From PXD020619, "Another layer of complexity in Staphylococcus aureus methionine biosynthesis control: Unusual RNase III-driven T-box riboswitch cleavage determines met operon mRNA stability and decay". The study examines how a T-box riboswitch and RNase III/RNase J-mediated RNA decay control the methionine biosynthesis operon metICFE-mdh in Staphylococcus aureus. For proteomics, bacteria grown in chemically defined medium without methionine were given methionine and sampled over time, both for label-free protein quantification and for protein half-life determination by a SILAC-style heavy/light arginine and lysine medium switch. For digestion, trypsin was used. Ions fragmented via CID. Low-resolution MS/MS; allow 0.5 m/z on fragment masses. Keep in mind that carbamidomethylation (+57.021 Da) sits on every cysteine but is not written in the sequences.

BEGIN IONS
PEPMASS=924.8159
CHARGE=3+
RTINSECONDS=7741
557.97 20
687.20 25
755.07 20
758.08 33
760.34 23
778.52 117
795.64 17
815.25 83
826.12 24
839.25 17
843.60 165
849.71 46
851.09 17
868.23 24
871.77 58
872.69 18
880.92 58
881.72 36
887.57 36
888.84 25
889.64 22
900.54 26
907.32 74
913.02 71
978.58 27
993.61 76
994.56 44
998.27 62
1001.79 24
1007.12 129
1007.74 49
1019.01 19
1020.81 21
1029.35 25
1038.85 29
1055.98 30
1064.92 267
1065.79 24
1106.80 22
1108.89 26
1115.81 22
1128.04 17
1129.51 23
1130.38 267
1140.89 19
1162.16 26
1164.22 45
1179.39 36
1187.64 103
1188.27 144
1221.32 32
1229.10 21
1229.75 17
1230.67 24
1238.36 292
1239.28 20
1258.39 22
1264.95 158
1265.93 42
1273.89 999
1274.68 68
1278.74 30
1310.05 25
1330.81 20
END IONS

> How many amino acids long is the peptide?
The peptide has 26 residues.

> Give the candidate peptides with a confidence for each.
  LIATDMDGTLLNAAHEISQPNIDAIK[+8.0142]	confident

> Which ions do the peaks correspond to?
- 758.08: y14++
- 778.52: y7
- 815.25: y15++
- 843.60: y24-H2O+++
- 978.58: y18++
- 993.61: y9
- 994.56: y9 isotope
- 1007.12: y19++
- 1064.92: y20++
- 1130.38: y21++
- 1187.64: y22++
- 1238.36: y23++
- 1264.95: y24-H2O++ or y24-NH3++
- 1273.89: y24++

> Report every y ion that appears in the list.
y7, y9, y14, y15, y18, y19, y20, y21, y22, y23 and y24.

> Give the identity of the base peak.
Peak at m/z 1273.89, assigned y24++: the last 24 residues (ATDMDGTLLNAAHEISQPNIDAIK), charge 2+.